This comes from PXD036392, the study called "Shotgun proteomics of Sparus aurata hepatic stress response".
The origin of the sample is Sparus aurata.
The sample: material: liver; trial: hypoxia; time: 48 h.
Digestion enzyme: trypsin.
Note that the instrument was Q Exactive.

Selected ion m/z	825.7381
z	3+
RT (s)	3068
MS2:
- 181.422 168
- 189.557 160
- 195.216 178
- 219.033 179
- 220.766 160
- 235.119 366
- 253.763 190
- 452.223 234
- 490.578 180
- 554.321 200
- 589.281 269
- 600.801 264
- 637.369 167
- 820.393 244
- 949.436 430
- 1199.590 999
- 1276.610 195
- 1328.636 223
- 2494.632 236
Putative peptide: HPGVTVDNEVVEPSGQQLHNYR
Posterior probability: 90%
Precursor error: -0.6 ppm
Cleavages seen: 7 of 21
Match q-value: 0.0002
Species: Sparus aurata
Identified fragments:
  235.119 b2
  452.223 y3
  589.281 y4
  820.393 b8
  949.436 b9
  1199.590 y10
  1276.610 b12
  1328.636 y11